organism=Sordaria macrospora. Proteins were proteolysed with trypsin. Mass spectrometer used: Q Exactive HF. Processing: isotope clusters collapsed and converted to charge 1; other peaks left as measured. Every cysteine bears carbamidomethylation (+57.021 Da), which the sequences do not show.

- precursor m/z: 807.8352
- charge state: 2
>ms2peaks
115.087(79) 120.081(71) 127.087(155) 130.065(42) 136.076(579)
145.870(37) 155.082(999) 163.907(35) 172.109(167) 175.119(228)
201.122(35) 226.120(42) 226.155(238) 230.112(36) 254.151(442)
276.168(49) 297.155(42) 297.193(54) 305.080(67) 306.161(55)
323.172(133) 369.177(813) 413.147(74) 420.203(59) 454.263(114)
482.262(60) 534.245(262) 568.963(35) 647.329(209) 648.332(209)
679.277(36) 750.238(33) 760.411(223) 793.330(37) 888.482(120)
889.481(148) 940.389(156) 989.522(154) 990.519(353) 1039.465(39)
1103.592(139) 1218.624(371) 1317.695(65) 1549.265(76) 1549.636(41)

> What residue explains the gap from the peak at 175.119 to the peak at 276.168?
The observed gap, 101.049, agrees with the residue mass of threonine (T), 101.048.

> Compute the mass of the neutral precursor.
It is 1613.656 Da, since (m/z − 1.00728) × 2 gives that value.

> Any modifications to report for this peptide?
Yes, record cyclisation to pyroglutamate on the N-terminus.

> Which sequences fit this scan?
[-17.0265]-QWDYVFNCGGETR [almost certain, 99%]

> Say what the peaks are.
Y immonium: 136.076
y1: 175.119
y8: 940.389
b3: 413.147
F immonium: 120.081
y2: 276.168
y9: 1039.465
y7: 793.330
y6: 679.277

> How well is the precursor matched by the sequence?
The m/z should be 807.8357 in theory, so the error is -0.6 ppm.

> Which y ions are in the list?
y1, y2, y6, y7, y8 and y9.